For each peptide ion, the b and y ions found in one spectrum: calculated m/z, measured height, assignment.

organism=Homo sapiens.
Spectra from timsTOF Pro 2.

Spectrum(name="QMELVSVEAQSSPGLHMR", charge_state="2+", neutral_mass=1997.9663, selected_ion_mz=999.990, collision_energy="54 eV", x=[260.1064, 389.1489, 443.2184, 502.2330, 601.3014, 710.3766, 797.4087, 884.4407, 1012.4993, 1083.5364, 1212.5790, 1398.6794, 1497.7478], int=[92, 90, 65, 63, 50, 90, 55, 86, 100, 73, 54, 83, 88], label=["b2", "b3", "y3", "b4", "b5", "y6", "y7", "y8", "y9", "y10", "y11", "y13", "y14"])

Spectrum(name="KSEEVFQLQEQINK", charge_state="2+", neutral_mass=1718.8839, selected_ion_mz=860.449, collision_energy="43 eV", x=[261.1557, 374.2398, 573.2878, 631.3409, 720.3563, 759.3995, 848.4149, 872.4836, 1000.5422, 1147.6106, 1218.6001, 1246.6790], int=[83, 83, 69, 62, 100, 59, 64, 76, 18, 36, 35, 49], label=["y2", "y3", "b5", "y5", "b6", "y6", "b7", "y7", "y8", "y9", "b10", "y10"])

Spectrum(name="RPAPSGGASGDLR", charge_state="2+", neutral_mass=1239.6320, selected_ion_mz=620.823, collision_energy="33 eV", x=[288.2030, 460.2514, 819.3955, 838.4166, 916.4483, 953.4435, 987.4854, 1084.5382], int=[56, 100, 12, 59, 32, 84, 29, 80], label=["y2", "y4", "y9", "b10", "y10", "b11", "y11", "y12"])

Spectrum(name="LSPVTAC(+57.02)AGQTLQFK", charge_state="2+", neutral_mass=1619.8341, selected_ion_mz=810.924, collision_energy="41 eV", x=[294.1812, 298.1761, 422.2398, 535.3239, 729.3600, 800.3971, 821.4516, 892.4887, 1052.5193, 1123.5565, 1224.6041, 1323.6726, 1474.7358], int=[90, 40, 100, 53, 52, 34, 36, 60, 40, 18, 62, 27, 47], label=["y2", "b3", "y3", "y4", "b7", "b8", "y7", "y8", "y9", "y10", "y11", "y12", "b14"])

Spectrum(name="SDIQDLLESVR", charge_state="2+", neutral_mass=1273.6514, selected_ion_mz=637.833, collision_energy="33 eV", x=[361.2194, 444.2089, 490.2620, 559.2358, 603.3461, 716.4301, 831.4570, 959.5156, 1072.5997], int=[99, 41, 55, 58, 65, 97, 100, 62, 74], label=["y3", "b4", "y4", "b5", "y5", "y6", "y7", "y8", "y9"])

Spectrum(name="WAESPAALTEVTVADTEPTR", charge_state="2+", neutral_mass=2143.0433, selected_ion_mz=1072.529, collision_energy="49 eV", x=[474.1983, 571.2511, 603.3097, 642.2882, 713.3253, 718.3366, 789.3737, 826.4094, 888.4421, 989.4898, 1088.5582, 1155.5681, 1217.6008, 1256.6157, 1318.6486, 1431.7325], int=[63, 54, 46, 75, 78, 67, 65, 52, 45, 38, 91, 35, 51, 62, 20, 100], label=["b4", "b5", "y5", "b6", "b7", "y6", "y7", "b8", "y8", "y9", "y10", "b11", "y11", "b12", "y12", "y13"])

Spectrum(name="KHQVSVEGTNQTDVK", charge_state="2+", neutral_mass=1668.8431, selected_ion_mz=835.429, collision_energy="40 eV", x=[266.1612, 361.2082, 394.2197, 462.2558, 493.2881, 580.3202, 590.3144, 679.3886, 808.4312, 862.4265, 865.4526, 991.4691, 1177.5696, 1276.6379, 1309.6495, 1404.6965, 1424.6764], int=[55, 73, 53, 73, 58, 46, 42, 45, 37, 73, 47, 54, 100, 61, 40, 90, 8], label=["b2", "y3", "b3", "y4", "b4", "b5", "y5", "b6", "b7", "y8", "b8", "y9", "y11", "y12", "b12", "y13", "b13"])

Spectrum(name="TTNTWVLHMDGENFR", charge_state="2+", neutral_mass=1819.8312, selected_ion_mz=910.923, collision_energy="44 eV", x=[317.1456, 418.1932, 604.2726, 622.2944, 703.3409, 737.3213, 816.4250, 868.3618, 953.4839, 1005.4207, 1084.5244, 1118.5048, 1199.5514, 1217.5731, 1385.6155], int=[61, 79, 47, 88, 68, 43, 48, 89, 70, 61, 88, 100, 53, 47, 54], label=["b3", "b4", "b5", "y5", "b6", "y6", "b7", "y7", "b8", "y8", "b9", "y9", "b10", "y10", "b12"])

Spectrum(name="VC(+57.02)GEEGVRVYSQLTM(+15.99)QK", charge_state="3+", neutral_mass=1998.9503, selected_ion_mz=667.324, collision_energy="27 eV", x=[317.1278, 446.1704, 575.2715, 713.3796, 777.9009, 842.4222, 851.4291, 863.4004, 870.9329, 1113.5609, 1149.5358], int=[38, 46, 100, 40, 34, 51, 60, 57, 89, 40, 11], label=["b3", "b4", "b10++", "y12++", "y13++", "y14++", "y7", "b15++", "y15++", "y9", "b10"])

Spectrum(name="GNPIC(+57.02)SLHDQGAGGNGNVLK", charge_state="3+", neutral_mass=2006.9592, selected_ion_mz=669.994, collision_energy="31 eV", x=[359.2653, 530.3297, 633.8129, 644.3726, 690.3549, 733.8710, 758.4155, 813.8863, 829.4526, 870.4283, 879.4141, 886.4741, 918.9547, 1014.5327, 1129.5596, 1266.6185], int=[71, 79, 64, 54, 54, 65, 56, 100, 30, 58, 21, 37, 54, 42, 11, 46], label=["y3", "y5", "y13++", "y6", "y14++", "y15++", "y8", "y16++", "y9", "y17++", "b8", "y10", "y18++", "y11", "y12", "y13"])

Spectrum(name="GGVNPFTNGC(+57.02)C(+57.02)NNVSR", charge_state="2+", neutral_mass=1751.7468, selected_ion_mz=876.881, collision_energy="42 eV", x=[425.2143, 475.2623, 589.3052, 673.3304, 749.3359, 909.3665, 966.3880, 1080.4309, 1181.4786, 1278.4990, 1328.5470, 1425.5999], int=[52, 53, 16, 65, 67, 83, 46, 64, 90, 60, 78, 100], label=["b5", "y4", "y5", "b7", "y6", "y7", "y8", "y9", "y10", "b12", "y11", "y12"])

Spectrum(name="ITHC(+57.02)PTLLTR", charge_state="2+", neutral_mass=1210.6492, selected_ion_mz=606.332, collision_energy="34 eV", x=[352.1979, 389.2507, 502.3347, 512.2286, 603.3824, 700.4352, 710.3290, 860.4659, 997.5248], int=[81, 100, 37, 81, 71, 97, 41, 64, 74], label=["b3", "y3", "y4", "b4", "y5", "y6", "b6", "y7", "y8"])

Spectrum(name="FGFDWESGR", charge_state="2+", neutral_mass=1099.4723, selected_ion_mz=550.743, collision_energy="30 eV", x=[319.1725, 448.2150, 467.1925, 634.2944, 749.3213, 896.3897, 953.4112], int=[76, 53, 11, 100, 84, 26, 31], label=["y3", "y4", "b4", "y5", "y6", "y7", "y8"])

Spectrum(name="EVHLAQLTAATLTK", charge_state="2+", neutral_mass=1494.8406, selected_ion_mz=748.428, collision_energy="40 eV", x=[366.1772, 462.2922, 479.2613, 533.3293, 550.2984, 604.3665, 678.3569, 705.4141, 791.4410, 818.4982, 892.4887, 946.5568, 1017.5939, 1034.5629, 1130.6780, 1135.6106, 1267.7368], int=[100, 61, 34, 58, 63, 40, 41, 33, 49, 87, 33, 65, 26, 28, 25, 62, 38], label=["b3", "y4", "b4", "y5", "b5", "y6", "b6", "y7", "b7", "y8", "b8", "y9", "y10", "b10", "y11", "b11", "y12"])